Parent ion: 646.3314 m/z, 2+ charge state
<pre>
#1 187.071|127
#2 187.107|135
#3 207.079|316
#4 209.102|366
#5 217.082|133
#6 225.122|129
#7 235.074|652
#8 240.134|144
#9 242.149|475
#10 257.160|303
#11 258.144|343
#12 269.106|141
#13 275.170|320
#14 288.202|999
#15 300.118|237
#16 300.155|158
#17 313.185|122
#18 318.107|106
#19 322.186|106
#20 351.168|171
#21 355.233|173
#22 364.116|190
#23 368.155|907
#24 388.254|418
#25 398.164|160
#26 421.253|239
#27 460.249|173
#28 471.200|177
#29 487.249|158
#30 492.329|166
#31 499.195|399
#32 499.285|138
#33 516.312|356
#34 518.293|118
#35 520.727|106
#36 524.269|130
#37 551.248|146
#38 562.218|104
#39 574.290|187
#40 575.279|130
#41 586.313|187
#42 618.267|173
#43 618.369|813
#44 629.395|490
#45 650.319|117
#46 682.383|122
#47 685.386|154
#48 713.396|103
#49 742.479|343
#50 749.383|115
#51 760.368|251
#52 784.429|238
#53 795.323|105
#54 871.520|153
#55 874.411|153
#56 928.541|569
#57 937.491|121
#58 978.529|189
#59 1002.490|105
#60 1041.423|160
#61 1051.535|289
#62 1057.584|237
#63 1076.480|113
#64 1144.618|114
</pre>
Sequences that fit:
* M[+15.9949]SEGEILQIQK [near certain]
PTMs: oxidation on M1
Elemental formula: C54H94N14O20S
Cleavages seen: 9 of 10
Source protein: Polyprenyl synthetase (CT1206, Q8KD49)
Observed mass: 1290.648 Da
Ion assignments: a2 (207.079); b2 (235.074); y2-H2O (257.160); y2-NH3 (258.144); y2 (275.170); b3-CH4SO (300.118); internal GEI (300.155); internal ILQ (355.233); b3 (364.116); y3 (388.254); y4-NH3 (499.285); y4 (516.312); y5 (629.395); y6 (742.479); y7 (871.520); y8 (928.541); y9 (1057.584); y10 (1144.618)

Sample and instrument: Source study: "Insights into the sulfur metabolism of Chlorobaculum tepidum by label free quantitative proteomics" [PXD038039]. organism=Chlorobaculum tepidum TLS. Conditions of this sample: material: whole cell lysate; time: 40 hours post incubation. For digestion, trypsin was used. The spectra were recorded with HCD fragmentation.